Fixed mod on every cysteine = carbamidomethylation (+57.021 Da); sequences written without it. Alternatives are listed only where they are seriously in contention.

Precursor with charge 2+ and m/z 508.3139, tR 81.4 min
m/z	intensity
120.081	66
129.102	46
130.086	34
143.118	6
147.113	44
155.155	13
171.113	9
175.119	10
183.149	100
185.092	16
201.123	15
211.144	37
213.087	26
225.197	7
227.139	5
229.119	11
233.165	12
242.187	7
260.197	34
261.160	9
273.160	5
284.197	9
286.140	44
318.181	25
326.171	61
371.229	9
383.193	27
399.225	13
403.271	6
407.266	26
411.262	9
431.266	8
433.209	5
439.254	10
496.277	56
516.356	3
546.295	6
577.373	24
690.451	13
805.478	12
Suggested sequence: [Delta:H(2)C(2)]-LADIGLFLK [highly likely]
Monoisotopic mass: 1014.6114 Da
Share of listed intensity explained: 84%
Backbone bonds with an ion: 7 of 8
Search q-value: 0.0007
Source protein: ATP-dependent 6-phosphofructokinase (pfk, Q73RM4)
Residues: 329-337
Taxon: Treponema denticola
Fragment ions:
120.08 F immonium
129.10 y1-H2O
130.09 y1-NH3
143.12 internal-IG-CO
147.11 y1
171.11 internal-IG
183.15 a2
201.12 internal-DI-CO
211.14 b2
229.12 internal-DI
233.17 internal-LF-CO
242.19 y2-H2O
260.20 y2
261.16 internal-LF
284.20 internal-IGL
286.14 internal-DIG
318.18 internal-GLF
326.17 b3
399.23 internal-DIGL
407.27 y3
411.26 a4
431.27 internal-IGLF
439.25 b4
496.28 b5
577.37 y5
690.45 y6
805.48 y7

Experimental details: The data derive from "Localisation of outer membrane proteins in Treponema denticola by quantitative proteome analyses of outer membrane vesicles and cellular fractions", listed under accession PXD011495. Sampled organism(s): Treponema denticola ATCC 35405. Conditions of this sample: strain: ATCC 35405. Cleavage enzyme: trypsin. Instrument used: Q Exactive. Fragmentation used: HCD.